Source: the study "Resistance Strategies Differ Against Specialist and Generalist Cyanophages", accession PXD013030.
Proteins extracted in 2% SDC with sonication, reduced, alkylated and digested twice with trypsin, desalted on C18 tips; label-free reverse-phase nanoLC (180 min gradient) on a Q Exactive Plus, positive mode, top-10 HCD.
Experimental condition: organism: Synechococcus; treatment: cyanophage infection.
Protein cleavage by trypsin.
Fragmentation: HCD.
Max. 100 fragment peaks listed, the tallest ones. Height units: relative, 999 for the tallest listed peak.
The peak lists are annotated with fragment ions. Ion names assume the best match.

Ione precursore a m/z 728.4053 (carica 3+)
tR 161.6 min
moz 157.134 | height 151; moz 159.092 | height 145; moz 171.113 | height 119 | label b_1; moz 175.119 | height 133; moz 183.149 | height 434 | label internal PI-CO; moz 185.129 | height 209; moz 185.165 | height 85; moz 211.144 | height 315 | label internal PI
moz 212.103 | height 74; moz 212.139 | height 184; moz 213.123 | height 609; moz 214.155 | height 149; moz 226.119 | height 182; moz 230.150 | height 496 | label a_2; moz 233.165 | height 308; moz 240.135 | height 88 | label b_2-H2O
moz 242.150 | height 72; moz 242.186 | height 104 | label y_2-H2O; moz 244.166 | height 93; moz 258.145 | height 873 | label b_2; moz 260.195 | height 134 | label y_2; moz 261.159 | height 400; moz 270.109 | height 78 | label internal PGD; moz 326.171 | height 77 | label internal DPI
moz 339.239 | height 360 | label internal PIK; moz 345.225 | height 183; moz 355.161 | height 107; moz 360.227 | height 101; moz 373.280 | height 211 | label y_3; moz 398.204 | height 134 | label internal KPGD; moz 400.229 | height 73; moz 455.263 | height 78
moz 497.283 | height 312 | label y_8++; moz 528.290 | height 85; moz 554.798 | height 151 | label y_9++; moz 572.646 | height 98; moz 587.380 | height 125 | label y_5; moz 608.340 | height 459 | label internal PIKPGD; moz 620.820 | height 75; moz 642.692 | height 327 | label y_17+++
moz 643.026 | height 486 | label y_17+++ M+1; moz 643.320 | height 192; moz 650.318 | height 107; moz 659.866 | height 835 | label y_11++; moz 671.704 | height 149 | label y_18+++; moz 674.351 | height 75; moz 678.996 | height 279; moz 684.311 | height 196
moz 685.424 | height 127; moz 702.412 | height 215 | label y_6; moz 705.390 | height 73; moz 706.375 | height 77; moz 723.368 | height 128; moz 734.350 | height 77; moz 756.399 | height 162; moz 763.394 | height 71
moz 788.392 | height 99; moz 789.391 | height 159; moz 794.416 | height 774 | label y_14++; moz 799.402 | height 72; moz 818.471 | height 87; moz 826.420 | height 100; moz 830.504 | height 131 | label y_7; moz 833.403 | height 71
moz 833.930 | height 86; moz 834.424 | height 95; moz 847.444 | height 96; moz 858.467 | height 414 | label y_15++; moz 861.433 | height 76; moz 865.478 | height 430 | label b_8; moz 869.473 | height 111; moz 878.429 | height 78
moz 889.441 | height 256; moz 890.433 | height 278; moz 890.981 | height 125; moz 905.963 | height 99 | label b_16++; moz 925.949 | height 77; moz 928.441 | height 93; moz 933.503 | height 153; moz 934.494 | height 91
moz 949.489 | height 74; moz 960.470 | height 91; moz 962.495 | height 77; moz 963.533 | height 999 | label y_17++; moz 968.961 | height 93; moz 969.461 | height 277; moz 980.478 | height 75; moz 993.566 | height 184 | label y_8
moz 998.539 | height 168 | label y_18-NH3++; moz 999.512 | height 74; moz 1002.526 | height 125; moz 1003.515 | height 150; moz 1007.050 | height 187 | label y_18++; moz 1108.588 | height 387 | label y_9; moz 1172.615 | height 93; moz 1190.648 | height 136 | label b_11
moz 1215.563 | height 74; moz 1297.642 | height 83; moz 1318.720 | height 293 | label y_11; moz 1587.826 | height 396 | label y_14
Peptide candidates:
1) (+57.02)-LSPIKPGDPIDYKDVDLLK | 0.80
Neutral mass: 2182.194 Da